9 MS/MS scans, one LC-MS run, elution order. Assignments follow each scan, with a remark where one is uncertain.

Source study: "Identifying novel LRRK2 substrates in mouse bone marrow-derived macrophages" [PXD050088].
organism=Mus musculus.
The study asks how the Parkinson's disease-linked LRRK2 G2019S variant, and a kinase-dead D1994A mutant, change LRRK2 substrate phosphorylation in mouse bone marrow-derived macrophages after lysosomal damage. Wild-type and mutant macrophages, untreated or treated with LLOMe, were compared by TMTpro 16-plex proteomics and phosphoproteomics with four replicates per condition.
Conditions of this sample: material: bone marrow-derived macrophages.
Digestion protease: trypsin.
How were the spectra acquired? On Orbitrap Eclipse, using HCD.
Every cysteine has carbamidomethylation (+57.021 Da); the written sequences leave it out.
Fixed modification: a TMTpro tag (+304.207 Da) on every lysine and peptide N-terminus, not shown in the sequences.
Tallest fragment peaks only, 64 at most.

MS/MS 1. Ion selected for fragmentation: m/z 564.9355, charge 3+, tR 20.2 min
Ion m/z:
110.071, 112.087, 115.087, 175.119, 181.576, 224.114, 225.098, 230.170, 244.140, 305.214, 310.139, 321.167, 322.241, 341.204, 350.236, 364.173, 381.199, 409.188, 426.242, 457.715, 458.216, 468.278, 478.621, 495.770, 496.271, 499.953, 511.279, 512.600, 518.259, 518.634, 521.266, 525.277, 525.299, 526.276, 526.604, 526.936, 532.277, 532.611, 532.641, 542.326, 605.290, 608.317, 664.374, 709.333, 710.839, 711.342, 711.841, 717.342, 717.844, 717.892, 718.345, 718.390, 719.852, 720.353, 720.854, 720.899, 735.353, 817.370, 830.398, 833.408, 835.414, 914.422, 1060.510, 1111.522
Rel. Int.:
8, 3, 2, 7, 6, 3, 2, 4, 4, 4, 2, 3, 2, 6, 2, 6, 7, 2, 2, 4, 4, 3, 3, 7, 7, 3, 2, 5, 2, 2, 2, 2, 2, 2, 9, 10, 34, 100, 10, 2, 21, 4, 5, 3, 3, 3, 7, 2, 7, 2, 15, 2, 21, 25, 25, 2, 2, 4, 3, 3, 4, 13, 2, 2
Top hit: YGRPPDSHHS(ph)R
Conf.: firm, 98%
Elemental formula: C63[13C]7H107N22[15N]2O23P
Mass error: -0.4 ppm
Cleavages seen: 5 of 10
Protein match: Serine/arginine-rich splicing factor 2 (Srsf2, Q62093)
Species: Mus musculus
Order not fixed by the main ion series: P4-D6, S7-S10
Peak labels: 175.119 -> y1, 468.278 -> b1, 525.299 -> b2, 341.204 -> b3^2, 495.770 -> b6^2, 244.140 -> y2-98, 381.199 -> y3-98, 518.259 -> y4-98, 605.290 -> y5-98, 817.370 -> y7-98, 409.188 -> y7-98^2, 914.422 -> y8-98, 457.715 -> y8-98^2, 664.374 -> b3-17, 532.277 -> precursor-98^3, 310.139 -> internal PPD, 110.071 -> immonium H, 112.087 -> immonium R-17, 305.214 -> intact tag, 496.271 -> b6^2 iso1

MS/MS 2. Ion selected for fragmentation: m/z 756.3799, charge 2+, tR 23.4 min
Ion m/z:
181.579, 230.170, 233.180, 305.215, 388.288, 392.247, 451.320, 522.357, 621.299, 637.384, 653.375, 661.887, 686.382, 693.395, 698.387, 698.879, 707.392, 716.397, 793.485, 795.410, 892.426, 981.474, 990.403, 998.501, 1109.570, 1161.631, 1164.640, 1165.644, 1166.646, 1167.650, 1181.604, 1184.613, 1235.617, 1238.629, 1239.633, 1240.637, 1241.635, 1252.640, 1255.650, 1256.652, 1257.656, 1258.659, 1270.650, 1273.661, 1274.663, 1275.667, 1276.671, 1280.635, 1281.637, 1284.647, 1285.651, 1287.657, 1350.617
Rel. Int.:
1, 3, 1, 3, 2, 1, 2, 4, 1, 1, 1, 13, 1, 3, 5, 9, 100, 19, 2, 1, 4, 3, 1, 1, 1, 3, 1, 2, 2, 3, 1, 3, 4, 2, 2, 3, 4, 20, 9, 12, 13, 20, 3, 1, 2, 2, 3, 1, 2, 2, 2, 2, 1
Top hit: SCS(ph)RDAK
Conf.: good, 95%
Elemental formula: C46[13C]14H105N14[15N]4O22PS
Mass error: -0.5 ppm
Cleavages seen: 5 of 6
Protein match: U3 small nucleolar RNA-associated protein 14 homolog A (Utp14a, Q640M1)
Species: Mus musculus
Order not fixed by the main ion series: C2-S3
Peak labels: 451.320 -> y1, 522.357 -> y2, 637.384 -> y3, 793.485 -> y4, 392.247 -> b1, 990.403 -> b5, 621.299 -> b3-98, 892.426 -> b5-98, 707.392 -> precursor-98^2, 305.215 -> intact tag

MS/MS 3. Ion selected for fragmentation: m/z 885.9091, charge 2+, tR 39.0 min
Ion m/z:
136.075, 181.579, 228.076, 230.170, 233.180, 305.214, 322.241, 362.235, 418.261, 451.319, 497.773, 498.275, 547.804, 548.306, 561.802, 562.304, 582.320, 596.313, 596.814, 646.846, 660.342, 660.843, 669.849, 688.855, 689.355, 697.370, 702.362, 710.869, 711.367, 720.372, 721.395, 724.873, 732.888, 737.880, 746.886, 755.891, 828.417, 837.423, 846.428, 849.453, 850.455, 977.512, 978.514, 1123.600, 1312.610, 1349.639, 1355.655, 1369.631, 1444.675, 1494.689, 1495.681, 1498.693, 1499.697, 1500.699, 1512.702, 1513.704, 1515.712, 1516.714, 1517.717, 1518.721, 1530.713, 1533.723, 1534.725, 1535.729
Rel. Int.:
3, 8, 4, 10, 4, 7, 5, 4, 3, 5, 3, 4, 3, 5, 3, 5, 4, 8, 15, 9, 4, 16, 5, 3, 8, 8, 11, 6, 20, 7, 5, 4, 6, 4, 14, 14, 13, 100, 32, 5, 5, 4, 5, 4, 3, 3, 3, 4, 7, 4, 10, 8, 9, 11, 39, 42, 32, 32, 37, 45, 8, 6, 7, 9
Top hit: GGYRQQQS(ph)QTAY
Conf.: good, 90%
Elemental formula: C66[13C]7H113N20[15N]2O27P
Mass error: -1.3 ppm
Cleavages seen: 4 of 11
Protein match: Eukaryotic translation initiation factor 3 subunit C (Eif3c, Q8R1B4)
Species: Mus musculus
Order not fixed by the main ion series: G2-Y3, R4-Q6, S8-Y12
Peak labels: 362.235 -> b1, 582.320 -> b3, 497.773 -> b6^2, 561.802 -> b7^2, 721.395 -> b4-17, 849.453 -> b5-17, 977.512 -> b6-17, 596.313 -> b8-98^2, 660.342 -> b9-98^2, 1500.699 -> b10-18, 710.869 -> b10-98^2, 136.075 -> immonium Y, 305.214 -> intact tag, 498.275 -> b6^2 iso1, 850.455 -> b5-17 iso1

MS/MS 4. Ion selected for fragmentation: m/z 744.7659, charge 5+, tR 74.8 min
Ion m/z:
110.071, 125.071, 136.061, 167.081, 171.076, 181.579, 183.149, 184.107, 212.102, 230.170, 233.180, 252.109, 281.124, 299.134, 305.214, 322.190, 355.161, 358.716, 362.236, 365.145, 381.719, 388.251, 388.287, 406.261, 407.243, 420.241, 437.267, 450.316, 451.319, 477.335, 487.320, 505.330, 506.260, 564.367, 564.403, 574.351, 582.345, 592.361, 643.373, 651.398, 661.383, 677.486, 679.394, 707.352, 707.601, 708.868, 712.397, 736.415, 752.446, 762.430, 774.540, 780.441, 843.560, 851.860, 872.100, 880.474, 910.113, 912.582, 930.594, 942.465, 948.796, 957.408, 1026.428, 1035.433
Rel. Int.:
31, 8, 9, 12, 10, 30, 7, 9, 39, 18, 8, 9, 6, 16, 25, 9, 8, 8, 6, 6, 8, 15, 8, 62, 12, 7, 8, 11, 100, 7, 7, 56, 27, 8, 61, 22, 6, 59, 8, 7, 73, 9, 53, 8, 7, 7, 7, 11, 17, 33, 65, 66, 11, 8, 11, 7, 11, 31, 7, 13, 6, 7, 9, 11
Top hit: TVSSTPNSTAEEEAHDLTEHHNSS(ph)PLLK
Conf.: fair, 80%
Close rivals: TVSSTPNSTAEEEAHDLTEHHNS(ph)SPLLK [speculative, 10%]
The site of the modification is ambiguous.
Protein match: Tyrosine-protein phosphatase non-receptor type 12 (Ptpn12, P35831)
Species: Mus musculus
Peak labels (best match): 451.319 -> y1, 564.403 -> y2, 677.486 -> y3, 774.540 -> y4, 708.868 -> y9^2, 406.261 -> b1, 505.330 -> b2, 592.361 -> b3, 679.394 -> b4, 780.441 -> b5, 843.560 -> y5-98, 930.594 -> y6-98, 487.320 -> b2-18, 574.351 -> b3-18, 661.383 -> b4-18, 762.430 -> b5-18, 477.335 -> a2, 564.367 -> a3, 651.398 -> a4, 752.446 -> a5, 184.107 -> internal PN-28, 212.102 -> internal PN, 252.109 -> internal HN, 281.124 -> internal PNS-18, 299.134 -> internal PNS, 110.071 -> immonium H, 305.214 -> intact tag

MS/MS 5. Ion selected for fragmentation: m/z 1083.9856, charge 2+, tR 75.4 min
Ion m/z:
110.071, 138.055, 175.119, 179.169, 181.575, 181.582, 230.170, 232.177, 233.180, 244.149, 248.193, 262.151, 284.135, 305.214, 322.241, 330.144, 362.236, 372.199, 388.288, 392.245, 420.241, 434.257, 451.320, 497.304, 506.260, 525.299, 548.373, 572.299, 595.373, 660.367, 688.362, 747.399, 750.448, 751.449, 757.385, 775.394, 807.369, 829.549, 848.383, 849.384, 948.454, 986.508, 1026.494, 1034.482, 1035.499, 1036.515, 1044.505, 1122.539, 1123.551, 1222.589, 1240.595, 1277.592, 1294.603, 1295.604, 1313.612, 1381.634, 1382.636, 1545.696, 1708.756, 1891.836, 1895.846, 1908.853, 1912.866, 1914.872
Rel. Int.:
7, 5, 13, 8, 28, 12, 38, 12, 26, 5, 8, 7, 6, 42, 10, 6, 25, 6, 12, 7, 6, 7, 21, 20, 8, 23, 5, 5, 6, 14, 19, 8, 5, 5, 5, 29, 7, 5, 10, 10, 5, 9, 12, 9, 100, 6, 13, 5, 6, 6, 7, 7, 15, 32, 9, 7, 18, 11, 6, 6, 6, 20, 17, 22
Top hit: GYYSPYSVS(ph)GSGSTAGSR
Conf.: speculative, 30%
Close rivals: GYYSPYSVSGS(ph)GSTAGSR [speculative, 20%]; GYYSPYSVSGSGSTAGS(ph)R [speculative, 20%]; GYYSPYSVSGSGS(ph)TAGSR [speculative, 15%]
The site of the modification is ambiguous.
Protein match: Plectin (Plec, Q9QXS1)
Species: Mus musculus
Peak labels (best match): 175.119 -> y1, 262.151 -> y2, 362.236 -> b1, 525.299 -> b2, 688.362 -> b3, 775.394 -> b4, 1122.539 -> b7, 372.199 -> y4-18, 848.383 -> y10-98, 1034.482 -> y12-98, 1294.603 -> y14-98, 1381.634 -> y15-98, 757.385 -> b4-18, 497.304 -> a2, 660.367 -> a3, 747.399 -> a4, 305.214 -> intact tag, 849.384 -> y10-98 iso1, 1123.551 -> b7 iso1

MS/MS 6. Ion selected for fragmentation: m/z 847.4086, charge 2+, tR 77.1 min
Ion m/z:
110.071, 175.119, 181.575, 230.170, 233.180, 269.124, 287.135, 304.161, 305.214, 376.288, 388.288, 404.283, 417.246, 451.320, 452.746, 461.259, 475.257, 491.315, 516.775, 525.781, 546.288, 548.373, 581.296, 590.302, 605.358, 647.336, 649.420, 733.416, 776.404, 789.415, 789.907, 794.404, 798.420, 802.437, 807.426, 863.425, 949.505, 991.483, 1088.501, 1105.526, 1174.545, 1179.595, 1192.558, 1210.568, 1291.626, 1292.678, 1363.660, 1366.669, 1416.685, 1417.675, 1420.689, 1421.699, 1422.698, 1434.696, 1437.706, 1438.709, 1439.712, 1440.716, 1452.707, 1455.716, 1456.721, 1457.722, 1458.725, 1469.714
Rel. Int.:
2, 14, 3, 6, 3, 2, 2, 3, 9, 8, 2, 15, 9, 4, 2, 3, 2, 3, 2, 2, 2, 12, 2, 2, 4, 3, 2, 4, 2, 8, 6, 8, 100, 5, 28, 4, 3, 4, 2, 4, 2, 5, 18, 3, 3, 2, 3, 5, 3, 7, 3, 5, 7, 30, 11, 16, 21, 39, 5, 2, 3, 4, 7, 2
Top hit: VSNQS(ph)FTEIER
Conf.: firm, 99%
Elemental formula: C63[13C]7H114N17[15N]2O27P
Mass error: -1.1 ppm
Cleavages seen: 10 of 10
Protein match: ADP-ribosylation factor GTPase-activating protein 2 (Arfgap2, Q99K28)
Species: Mus musculus
Order not fixed by the main ion series: none
Peak labels: 175.119 -> y1, 304.161 -> y2, 417.246 -> y3, 546.288 -> y4, 647.336 -> y5, 794.404 -> y6, 404.283 -> b1, 491.315 -> b2, 605.358 -> b3, 733.416 -> b4, 287.135 -> y2-17, 863.425 -> y7-98, 991.483 -> y8-98, 1105.526 -> y9-98, 1192.558 -> y10-98, 802.437 -> b5-98, 949.505 -> b6-98, 1179.595 -> b8-98, 1292.678 -> b9-98, 376.288 -> a1, 798.420 -> precursor-98^2, 305.214 -> intact tag

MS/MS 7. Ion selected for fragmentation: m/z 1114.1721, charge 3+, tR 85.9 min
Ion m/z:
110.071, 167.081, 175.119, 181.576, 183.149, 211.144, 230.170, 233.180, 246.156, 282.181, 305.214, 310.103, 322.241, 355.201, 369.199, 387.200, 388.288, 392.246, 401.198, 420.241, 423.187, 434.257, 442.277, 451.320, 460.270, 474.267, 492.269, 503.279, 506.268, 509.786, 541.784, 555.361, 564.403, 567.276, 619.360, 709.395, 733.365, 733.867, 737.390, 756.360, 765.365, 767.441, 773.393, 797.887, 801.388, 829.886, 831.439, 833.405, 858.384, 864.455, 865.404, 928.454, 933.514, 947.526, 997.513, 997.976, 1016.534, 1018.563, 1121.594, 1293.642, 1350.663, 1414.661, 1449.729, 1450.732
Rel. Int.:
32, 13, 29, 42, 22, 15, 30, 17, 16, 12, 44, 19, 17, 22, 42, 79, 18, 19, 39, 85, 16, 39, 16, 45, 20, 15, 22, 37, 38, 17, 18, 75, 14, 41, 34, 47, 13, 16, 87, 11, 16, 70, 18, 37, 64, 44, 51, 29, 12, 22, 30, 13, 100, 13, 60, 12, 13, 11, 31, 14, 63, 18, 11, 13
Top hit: DM(ox)PHPLAGSSSEEAVGGDSTPS(ph)PDLLM(ox)AR
Conf.: good, 95%
Elemental formula: C129[13C]7H220N35[15N]2O54PS2
Mass error: -0.5 ppm
Cleavages seen: 11 of 28
Protein match: Sorting nexin-30 (Snx30, Q8CE50)
Species: Mus musculus
Order not fixed by the main ion series: P3-H4, P5-A7, G8-E12, V15-S22, P23-D24, L25-M27
Peak labels: 175.119 -> y1, 246.156 -> y2, 619.360 -> y5, 831.439 -> y7, 420.241 -> b1, 567.276 -> b2, 801.388 -> b4, 401.198 -> b4^2, 541.784 -> b7^2, 765.365 -> b12^2, 829.886 -> b13^2, 865.404 -> b14^2, 442.277 -> y4-64, 555.361 -> y5-64, 767.441 -> y7-64, 997.513 -> y9-98, 1414.661 -> y14-98, 503.279 -> b2-64, 737.390 -> b4-64, 947.526 -> b6-64, 1018.563 -> b7-64, 756.360 -> b12-18^2, 392.246 -> a1, 773.393 -> a4, 282.181 -> internal PLA, 110.071 -> immonium H, 305.214 -> intact tag

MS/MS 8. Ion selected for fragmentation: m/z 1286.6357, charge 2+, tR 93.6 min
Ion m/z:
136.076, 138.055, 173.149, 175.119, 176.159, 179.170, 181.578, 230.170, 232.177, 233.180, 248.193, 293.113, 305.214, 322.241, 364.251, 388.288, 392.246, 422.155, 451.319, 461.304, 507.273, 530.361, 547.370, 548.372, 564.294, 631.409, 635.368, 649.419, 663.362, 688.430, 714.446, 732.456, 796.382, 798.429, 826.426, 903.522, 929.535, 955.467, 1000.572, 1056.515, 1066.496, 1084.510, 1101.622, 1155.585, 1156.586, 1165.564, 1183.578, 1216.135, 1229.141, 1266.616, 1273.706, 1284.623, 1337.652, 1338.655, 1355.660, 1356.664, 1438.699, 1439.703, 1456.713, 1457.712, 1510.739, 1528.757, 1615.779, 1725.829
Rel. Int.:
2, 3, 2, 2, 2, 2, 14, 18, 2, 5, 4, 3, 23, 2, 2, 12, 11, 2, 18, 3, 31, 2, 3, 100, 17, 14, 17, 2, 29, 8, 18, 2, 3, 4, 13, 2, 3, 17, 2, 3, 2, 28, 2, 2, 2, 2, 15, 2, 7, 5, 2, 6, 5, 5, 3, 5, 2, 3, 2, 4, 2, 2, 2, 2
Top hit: SDGVYEEVTATASQTT(ph)PK
Conf.: tentative, 50%
Close rivals: SDGVYEEVTATAS(ph)QTTPK [speculative, 25%]; SDGVYEEVTATASQT(ph)TPK [speculative, 20%]
The site of the modification is ambiguous.
Protein match: High affinity immunoglobulin gamma Fc receptor I (Fcgr1, P26151)
Species: Mus musculus
Peak labels (best match): 451.319 -> y1, 548.372 -> y2, 392.246 -> b1, 507.273 -> b2, 564.294 -> b3, 663.362 -> b4, 826.426 -> b5, 955.467 -> b6, 1084.510 -> b7, 1183.578 -> b8, 1284.623 -> b9, 1355.660 -> b10, 1456.713 -> b11, 530.361 -> y2-18, 631.409 -> y3-98, 732.456 -> y4-98, 1066.496 -> b7-18, 1165.564 -> b8-18, 1266.616 -> b9-18, 1337.652 -> b10-18, 1438.699 -> b11-18, 364.251 -> a1, 635.368 -> a4, 798.429 -> a5, 1056.515 -> a7, 1155.585 -> a8, 293.113 -> internal YE, 422.155 -> internal YEE, 136.076 -> immonium Y, 305.214 -> intact tag, 1156.586 -> a8 iso1, 1338.655 -> b10-18 iso1, 1457.712 -> b11 iso1

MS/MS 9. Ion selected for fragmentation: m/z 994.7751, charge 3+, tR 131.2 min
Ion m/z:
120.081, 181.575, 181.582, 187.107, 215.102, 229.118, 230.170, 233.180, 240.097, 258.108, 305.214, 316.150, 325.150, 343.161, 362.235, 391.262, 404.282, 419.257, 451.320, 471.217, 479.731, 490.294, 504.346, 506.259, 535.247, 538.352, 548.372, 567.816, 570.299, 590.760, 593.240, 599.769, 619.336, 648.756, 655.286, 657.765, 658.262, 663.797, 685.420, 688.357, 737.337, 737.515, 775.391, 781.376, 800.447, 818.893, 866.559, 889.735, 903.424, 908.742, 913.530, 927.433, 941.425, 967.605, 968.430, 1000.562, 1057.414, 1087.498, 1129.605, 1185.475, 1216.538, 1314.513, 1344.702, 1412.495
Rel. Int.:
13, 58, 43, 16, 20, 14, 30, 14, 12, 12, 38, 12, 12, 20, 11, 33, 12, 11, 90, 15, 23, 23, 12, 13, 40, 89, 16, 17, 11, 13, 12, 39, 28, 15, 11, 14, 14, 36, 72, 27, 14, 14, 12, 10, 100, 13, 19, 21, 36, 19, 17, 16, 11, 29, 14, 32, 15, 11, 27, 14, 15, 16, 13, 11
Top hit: GQES(ph)SS(ph)DQEQVDVESIDFSK
Conf.: fair, 70%
Close rivals: GQESS(ph)S(ph)DQEQVDVESIDFSK [speculative, 25%]
The site of the modification is ambiguous.
Protein match: Chromosome alignment-maintaining phosphoprotein 1 (Champ1, Q8K327)
Species: Mus musculus
Peak labels (best match): 451.320 -> y1, 538.352 -> y2, 685.420 -> y3, 800.447 -> y4, 913.530 -> y5, 1000.562 -> y6, 1129.605 -> y7, 362.235 -> b1, 490.294 -> b2, 619.336 -> b3, 1412.495 -> b9, 688.357 -> b4-98, 775.391 -> b5-98, 1057.414 -> b7-98, 1185.475 -> b8-98, 1314.513 -> b9-98, 316.150 -> internal VES, 343.161 -> internal QVD, 120.081 -> immonium F, 305.214 -> intact tag